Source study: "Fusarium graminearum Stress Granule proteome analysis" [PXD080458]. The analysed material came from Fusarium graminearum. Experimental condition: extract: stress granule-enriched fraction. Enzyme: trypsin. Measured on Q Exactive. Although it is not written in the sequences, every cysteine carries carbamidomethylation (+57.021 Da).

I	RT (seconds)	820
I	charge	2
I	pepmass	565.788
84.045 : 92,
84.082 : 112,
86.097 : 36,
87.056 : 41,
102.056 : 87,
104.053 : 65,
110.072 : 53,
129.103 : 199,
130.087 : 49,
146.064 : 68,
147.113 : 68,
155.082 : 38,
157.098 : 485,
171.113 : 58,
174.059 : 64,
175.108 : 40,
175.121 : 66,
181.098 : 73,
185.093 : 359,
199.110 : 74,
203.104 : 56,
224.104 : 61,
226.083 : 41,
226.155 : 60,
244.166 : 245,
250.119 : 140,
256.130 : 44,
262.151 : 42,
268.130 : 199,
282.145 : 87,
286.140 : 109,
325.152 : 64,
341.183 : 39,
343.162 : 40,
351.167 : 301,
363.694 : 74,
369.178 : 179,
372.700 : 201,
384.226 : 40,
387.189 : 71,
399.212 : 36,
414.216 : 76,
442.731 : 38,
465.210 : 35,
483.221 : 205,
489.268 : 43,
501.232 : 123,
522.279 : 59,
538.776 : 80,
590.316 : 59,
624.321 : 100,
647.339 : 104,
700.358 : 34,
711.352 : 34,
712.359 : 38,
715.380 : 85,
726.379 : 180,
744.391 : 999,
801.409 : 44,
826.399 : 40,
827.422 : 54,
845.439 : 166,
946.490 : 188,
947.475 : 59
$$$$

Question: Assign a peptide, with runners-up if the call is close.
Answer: SPTTPGTSGTPK - 0.99

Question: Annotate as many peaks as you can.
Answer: y1 at 147.113; y2 at 244.166; y5 at 489.268; y6 at 590.316; y7 at 647.339; y8 at 744.391; y8^2 at 372.700; y9 at 845.439; y10 at 946.490; y11^2 at 522.279; b2 at 185.093; b3 at 286.140; b4 at 387.189; y1-H2O at 129.103; y1-NH3 at 130.087; y2-H2O at 226.155; y4-H2O at 384.226; y8-H2O at 726.379; y8-H2O^2 at 363.694; y9-H2O at 827.422; y9-H2O^2 at 414.216; b3-H2O at 268.130; b4-H2O at 369.178; a2 at 157.098; internal PG at 155.082; internal PT-CO at 171.113; internal TT-CO at 175.108; internal PT-H2O at 181.098; internal PT at 199.110; internal TT at 203.104; internal TPG at 256.130; internal PGTS at 343.162; internal PGTSGT at 501.232; immonium K-NH3 at 84.082